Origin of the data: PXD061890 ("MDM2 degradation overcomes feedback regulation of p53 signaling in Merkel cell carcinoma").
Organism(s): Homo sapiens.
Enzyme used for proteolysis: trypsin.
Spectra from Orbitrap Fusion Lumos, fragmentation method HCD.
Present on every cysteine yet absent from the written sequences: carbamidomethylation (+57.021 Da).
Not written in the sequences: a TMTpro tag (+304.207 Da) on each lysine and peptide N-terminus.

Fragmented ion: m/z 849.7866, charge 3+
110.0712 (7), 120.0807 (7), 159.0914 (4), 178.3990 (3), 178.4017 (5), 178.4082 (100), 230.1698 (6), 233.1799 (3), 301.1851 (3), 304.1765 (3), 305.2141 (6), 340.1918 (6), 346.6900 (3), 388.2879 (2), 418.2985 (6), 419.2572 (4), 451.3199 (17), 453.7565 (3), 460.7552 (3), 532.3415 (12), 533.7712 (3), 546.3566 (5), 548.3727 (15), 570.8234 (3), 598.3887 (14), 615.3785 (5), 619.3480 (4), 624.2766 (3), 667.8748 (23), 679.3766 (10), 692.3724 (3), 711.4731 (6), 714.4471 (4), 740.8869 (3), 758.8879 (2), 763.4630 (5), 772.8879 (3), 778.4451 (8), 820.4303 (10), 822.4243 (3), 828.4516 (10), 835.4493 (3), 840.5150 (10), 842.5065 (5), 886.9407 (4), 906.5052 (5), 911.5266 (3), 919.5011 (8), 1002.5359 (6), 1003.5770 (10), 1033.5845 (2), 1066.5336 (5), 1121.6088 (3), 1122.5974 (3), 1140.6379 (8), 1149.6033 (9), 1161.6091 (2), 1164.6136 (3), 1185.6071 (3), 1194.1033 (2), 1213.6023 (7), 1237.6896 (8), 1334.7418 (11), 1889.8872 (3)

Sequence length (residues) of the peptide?
Its length is 15 residues.

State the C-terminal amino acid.
Lysine, written K.

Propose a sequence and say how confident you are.
NLM[Oxidation]VQCFPPHYEIFK (firm, 99%)

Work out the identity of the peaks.
imm H = 110.0712 | imm F = 120.0807 | tag ion = 305.2141 | b1+ = 419.2572 | y1+ = 451.3199 | b2+ = 532.3415 | y6++ = 570.8234 | y2+ = 598.3887 | b3-CH4SO+ = 615.3785 | y7++ = 619.3480 | int(PPHYE) = 624.2766 | y8++ = 667.8748 | b3+ = 679.3766 | y3+ = 711.4731 | b4-CH4SO+ = 714.4471 | b10++ = 772.8879 | b4+ = 778.4451 | precursor-CH4SO+++ = 828.4516 | y4+ = 840.5150 | b5-CH4SO+ = 842.5065 | b5+ = 906.5052 | b6-CH4SO+ = 1002.5359 | y5+ = 1003.5770 | b6+ = 1066.5336 | y6+ = 1140.6379 | b7-CH4SO+ = 1149.6033 | a7+ = 1185.6071 | b7+ = 1213.6023 | y7+ = 1237.6896 | y8+ = 1334.7418

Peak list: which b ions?
b1, b2, b3, b4, b5, b6, b7 and b10.

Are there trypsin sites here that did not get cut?
Missed cleavages: none.

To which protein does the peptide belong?
Exocyst complex component 3 (EXOC3, O60645), residues 295 to 309.

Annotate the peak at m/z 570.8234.
m/z 570.8234 is y6++: the last 6 residues (HYEIFK), charge 2+.